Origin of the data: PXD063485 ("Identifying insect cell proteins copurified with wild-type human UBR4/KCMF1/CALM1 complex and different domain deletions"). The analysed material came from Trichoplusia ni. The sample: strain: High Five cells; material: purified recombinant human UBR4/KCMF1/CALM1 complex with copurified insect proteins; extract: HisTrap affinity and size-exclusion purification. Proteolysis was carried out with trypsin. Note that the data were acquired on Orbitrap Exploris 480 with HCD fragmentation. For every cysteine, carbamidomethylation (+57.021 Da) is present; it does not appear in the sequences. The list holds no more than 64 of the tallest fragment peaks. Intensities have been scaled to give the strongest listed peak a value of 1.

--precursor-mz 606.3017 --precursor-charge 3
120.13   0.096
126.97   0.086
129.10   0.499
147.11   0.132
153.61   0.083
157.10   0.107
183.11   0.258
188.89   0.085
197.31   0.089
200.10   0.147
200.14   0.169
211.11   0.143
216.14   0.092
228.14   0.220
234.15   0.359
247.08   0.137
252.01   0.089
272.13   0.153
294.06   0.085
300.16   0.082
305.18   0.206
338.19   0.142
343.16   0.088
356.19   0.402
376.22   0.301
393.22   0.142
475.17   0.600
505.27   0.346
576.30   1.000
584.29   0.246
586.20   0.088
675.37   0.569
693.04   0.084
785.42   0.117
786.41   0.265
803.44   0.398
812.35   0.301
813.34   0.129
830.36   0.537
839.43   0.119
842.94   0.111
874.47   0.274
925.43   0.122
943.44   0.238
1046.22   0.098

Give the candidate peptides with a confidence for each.
QVQPMMDLAQVAEAASK
Probability: 99%
Close rivals: none found

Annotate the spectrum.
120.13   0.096 [unassigned]
126.97   0.086 [unassigned]
129.10   0.499 [y1-H2O+]
147.11   0.132 [y1+]
153.61   0.083 [unassigned]
157.10   0.107 [unassigned]
183.11   0.258 [unassigned]
188.89   0.085 [unassigned]
197.31   0.089 [unassigned]
200.10   0.147 [int(AQ)]
200.14   0.169 [a2+]
211.11   0.143 [b2-NH3+]
216.14   0.092 [y2-H2O+]
228.14   0.220 [b2+]
234.15   0.359 [y2+]
247.08   0.137 [int(MD)]
252.01   0.089 [unassigned]
272.13   0.153 [int(AEA)]
294.06   0.085 [unassigned]
300.16   0.082 [int(DLA)]
305.18   0.206 [y3+]
338.19   0.142 [y7++]
343.16   0.088 [int(AEAA)]
356.19   0.402 [b3+]
376.22   0.301 [y4+]
393.22   0.142 [y8-H2O++]
475.17   0.600 [int(PMMD)]
505.27   0.346 [y5+]
576.30   1.000 [y6+]
584.29   0.246 [b5+]
586.20   0.088 [unassigned]
675.37   0.569 [y7+]
693.04   0.084 [unassigned]
785.42   0.117 [y8-H2O+]
786.41   0.265 [y8-NH3+]
803.44   0.398 [y8+]
812.35   0.301 [b7-H2O+]
813.34   0.129 [unassigned]
830.36   0.537 [b7+]
839.43   0.119 [unassigned]
842.94   0.111 [unassigned]
874.47   0.274 [y9+]
925.43   0.122 [b8-H2O+]
943.44   0.238 [b8+]
1046.22   0.098 [unassigned]